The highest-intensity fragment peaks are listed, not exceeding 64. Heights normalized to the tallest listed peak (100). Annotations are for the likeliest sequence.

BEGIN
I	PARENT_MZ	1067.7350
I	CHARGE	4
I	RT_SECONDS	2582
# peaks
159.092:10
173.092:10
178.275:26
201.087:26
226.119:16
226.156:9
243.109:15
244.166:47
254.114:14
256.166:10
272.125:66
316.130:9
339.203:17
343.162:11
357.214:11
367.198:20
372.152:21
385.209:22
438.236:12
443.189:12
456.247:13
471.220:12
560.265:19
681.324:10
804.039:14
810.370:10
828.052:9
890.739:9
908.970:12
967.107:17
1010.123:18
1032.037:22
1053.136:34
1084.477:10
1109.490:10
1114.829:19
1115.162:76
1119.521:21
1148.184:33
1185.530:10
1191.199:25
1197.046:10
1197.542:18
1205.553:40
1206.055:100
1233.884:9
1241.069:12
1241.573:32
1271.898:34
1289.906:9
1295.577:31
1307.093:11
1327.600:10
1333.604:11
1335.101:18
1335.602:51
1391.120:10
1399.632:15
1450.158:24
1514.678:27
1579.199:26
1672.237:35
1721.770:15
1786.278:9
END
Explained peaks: y2 244.166, y11 1119.521, y11(2+) 560.265, y21(2+) 1205.553, y21(3+) 804.039, y22(2+) 1241.069, y24(2+) 1335.101, y29(3+) 1114.829, b2 201.087, b3 272.125, b4 385.209, b5 456.247, b11 1241.573, y2-H2O 226.156, y21-NH3(2+) 1197.046, b3-H2O 254.114, b4-H2O 367.198, b5-H2O 438.236, b7-NH3 681.324, b8-NH3 810.370, a2 173.092, a4 357.214, int. GAP 226.119, int. AAL 256.166, int. NQE 372.152, int. ANQE 443.189, int. NQEV 471.220, imm. W 159.092, y21-NH3(2+) M+1 1197.542, y21(2+) M+1 1206.055, y24(2+) M+1 1335.602
Ranked matches:
1. EAALANQEVWEETQGMAPPSRWYFNQDSAC[+57.0215]RESGGAPK (0.90)
Precursor mass error: -0.3 ppm
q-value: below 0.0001
From protein: HAUS augmin-like complex subunit 8 (HAUS8, Q9BT25)
Residues: 325-362
Species: Homo sapiens
Stretches of unproven order: E1-A2, N6-V9, W10-E11, E12-Q14, G15-M16, P18-D27, S28-A36, P37-K38

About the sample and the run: Species in the dataset: Homo sapiens and Mus musculus. Sample conditions: genotype: JMJD5 wild type. enzyme=trypsin. The measurements used Orbitrap Fusion Lumos as the mass spectrometer and HCD for fragmentation.